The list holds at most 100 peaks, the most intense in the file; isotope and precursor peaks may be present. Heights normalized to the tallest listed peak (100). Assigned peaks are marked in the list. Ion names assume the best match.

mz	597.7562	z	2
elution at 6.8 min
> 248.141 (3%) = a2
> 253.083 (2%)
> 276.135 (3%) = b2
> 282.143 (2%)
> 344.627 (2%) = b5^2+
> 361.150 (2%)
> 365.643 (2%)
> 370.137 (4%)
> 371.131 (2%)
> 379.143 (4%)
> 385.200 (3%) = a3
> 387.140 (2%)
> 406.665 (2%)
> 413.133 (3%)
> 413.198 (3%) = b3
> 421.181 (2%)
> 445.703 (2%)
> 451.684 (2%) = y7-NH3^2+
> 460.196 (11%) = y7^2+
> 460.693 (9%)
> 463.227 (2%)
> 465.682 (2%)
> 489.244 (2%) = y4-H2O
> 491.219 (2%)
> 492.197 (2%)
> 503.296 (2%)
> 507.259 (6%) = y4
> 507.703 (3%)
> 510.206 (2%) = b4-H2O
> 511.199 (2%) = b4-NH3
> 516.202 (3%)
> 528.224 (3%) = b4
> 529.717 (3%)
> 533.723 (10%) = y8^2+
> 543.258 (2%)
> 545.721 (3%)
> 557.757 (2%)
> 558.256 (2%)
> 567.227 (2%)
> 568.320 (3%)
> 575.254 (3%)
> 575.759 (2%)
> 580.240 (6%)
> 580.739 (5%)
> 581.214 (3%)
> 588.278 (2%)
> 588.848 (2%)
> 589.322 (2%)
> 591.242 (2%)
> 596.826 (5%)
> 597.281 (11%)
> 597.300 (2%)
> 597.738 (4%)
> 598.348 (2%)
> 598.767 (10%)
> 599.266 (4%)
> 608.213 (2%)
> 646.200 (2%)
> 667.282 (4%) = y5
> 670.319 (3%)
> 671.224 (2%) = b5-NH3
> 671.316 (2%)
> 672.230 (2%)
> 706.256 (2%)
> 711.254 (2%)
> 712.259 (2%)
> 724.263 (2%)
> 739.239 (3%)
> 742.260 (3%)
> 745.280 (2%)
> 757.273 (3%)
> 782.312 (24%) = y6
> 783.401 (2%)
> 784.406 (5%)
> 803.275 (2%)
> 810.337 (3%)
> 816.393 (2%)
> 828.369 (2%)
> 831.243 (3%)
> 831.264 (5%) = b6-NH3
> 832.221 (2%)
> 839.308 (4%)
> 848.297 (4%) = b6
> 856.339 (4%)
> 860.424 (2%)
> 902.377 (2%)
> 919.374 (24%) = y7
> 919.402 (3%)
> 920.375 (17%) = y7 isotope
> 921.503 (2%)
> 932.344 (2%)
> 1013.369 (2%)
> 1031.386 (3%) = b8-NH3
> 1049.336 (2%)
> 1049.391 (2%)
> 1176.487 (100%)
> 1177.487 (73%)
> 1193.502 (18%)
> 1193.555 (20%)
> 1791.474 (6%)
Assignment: QFHDC[+57.0215]C[+57.0215]VTK 99%
Chemical formula: C49H75N15O16S2 | Theoretical neutral mass: 1193.4958 Da | Matched intensity: 24% | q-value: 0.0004 | Order not shown by the fragments: V7-K9

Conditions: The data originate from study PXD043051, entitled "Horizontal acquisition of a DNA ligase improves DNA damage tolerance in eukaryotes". The origin of the sample is Adineta vaga. Experimental condition: material: whole animal soluble protein extract. Peptides were generated by digestion with trypsin. Tandem mass spectra were obtained on timsTOF Pro.